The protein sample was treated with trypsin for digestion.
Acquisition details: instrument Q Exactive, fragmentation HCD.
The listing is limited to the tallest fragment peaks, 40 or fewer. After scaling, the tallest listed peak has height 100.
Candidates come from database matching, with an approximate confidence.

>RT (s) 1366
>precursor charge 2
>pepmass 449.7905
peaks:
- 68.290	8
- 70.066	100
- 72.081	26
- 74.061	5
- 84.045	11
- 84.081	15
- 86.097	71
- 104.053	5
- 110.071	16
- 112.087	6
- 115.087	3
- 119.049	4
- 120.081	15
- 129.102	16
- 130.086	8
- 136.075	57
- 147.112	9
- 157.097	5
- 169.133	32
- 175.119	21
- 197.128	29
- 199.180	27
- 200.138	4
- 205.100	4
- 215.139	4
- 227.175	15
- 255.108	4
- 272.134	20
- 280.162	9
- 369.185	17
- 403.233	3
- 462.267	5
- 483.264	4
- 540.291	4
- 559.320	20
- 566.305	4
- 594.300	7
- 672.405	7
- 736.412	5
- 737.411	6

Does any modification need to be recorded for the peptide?
Modifications to report: none.

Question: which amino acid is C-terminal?
Arginine, R.

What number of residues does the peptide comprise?
Residue count: 8.

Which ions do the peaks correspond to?
y1 175.12
y4 462.27
y5 559.32
y5^2 280.16
y6 672.41
b2 227.18
a2 199.18
imm. P 70.07
imm. V 72.08
imm. T 74.06
imm. L/I 86.10
imm. R-NH3 112.09

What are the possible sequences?
#1 LILPSVTR (95%)

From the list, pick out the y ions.
y1, y4, y5 and y6.